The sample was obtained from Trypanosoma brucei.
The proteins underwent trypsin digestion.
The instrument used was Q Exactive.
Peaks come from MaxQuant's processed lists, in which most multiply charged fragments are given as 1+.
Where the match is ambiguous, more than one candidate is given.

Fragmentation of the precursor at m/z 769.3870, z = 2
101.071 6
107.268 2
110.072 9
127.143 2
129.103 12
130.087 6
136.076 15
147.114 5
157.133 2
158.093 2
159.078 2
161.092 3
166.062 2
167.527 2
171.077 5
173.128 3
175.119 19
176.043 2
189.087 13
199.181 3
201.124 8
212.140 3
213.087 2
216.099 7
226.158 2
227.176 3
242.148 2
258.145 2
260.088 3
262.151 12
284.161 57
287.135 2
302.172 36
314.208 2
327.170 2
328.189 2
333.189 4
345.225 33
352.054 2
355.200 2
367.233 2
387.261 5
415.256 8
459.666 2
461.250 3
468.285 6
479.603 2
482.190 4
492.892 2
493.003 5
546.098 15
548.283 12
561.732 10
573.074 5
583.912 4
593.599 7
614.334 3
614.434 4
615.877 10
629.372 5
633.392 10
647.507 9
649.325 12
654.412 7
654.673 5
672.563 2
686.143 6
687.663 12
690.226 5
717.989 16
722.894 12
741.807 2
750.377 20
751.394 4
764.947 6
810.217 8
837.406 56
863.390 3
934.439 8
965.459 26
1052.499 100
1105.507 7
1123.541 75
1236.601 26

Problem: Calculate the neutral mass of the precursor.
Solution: In daltons, 1536.759, from (m/z − 1.00728) × 2.

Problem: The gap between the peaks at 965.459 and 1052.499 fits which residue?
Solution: The spacing comes out at 87.040. That corresponds to serine (S), residue mass 87.032.

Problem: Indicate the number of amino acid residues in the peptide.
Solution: Its length is 15 residues.

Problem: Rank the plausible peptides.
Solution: TSLLASQSTTSQASR
Probability: 0.90

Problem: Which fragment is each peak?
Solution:
Q immonium: 101.07
y1-NH3: 158.09
int. AS: 159.08
a2: 161.09
b2-H2O: 171.08
int. SL-CO: 173.13
y1: 175.12
b2: 189.09
int. LL-CO: 199.18
int. SL: 201.12
int. SQ: 216.10
int. LL: 227.18
y2: 262.15
b3-H2O: 284.16
int. ASQ: 287.14
b3: 302.17
int. SLL: 314.21
y3: 333.19
a4: 387.26
b4: 415.26
y4: 461.25
b5-H2O: 468.29
y5: 548.28
y6: 649.33
y7: 750.38
y8: 837.41
y9: 965.46
y10: 1052.50
y11-H2O: 1105.51
y11: 1123.54
y12: 1236.60

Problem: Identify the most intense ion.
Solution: It is y10 at m/z 1052.499: the last 10 residues (SQSTTSQASR), charge 1+.

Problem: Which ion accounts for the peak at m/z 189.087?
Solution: What appears at m/z 189.087 is b2, namely the first 2 residues (TS), charge 1+.

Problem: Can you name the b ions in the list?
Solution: b2, b3 and b4.